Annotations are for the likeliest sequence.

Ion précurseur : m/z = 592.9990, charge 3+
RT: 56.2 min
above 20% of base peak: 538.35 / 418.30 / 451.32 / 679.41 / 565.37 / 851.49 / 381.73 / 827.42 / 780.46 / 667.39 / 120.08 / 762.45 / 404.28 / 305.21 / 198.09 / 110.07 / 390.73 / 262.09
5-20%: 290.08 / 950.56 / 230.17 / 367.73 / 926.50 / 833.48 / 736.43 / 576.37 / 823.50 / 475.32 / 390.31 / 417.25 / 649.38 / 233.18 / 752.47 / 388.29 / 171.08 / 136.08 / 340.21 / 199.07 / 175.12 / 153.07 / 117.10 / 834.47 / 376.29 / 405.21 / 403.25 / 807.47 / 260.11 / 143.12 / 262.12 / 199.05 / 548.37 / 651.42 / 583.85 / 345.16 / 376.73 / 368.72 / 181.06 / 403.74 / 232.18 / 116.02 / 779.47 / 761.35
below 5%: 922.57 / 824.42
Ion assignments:
451.32	y1
538.35	y2
667.39	y3
827.42	y4
926.50	y5
418.30	b1
565.37	b2
679.41	b3
780.46	b4
851.49	b5
950.56	b6
649.38	y3-H2O
405.21	y4-H2O++
762.45	b4-H2O
833.48	b5-H2O
834.47	b5-NH3
390.31	a1
651.42	a3
752.47	a4
823.50	a5
922.57	a6
260.11	internal VC[+57.0215]
262.09	internal C[+57.0215]E-CO
262.12	internal FN
290.08	internal C[+57.0215]E
120.08	imm F
305.21	whole tag
Sequence: [+304.2071]-LFNTAVC[+57.0215]ESK[+304.2071] (99%)
Modified residues: a TMTpro tag on the N-terminus, carbamidomethylation on C7 and a TMTpro tag on K10; Molecular formula: C66[13C]14H131N15[15N]4O23S; Error: +0.8 ppm; Intensity explained: 68%; Observed mass: 1775.975 Da

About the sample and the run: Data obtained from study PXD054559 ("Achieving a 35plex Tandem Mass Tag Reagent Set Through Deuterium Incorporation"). Species: Homo sapiens. Sample conditions: material: cells. Proteins were proteolysed with trypsin. The experiment used HCD for fragmentation.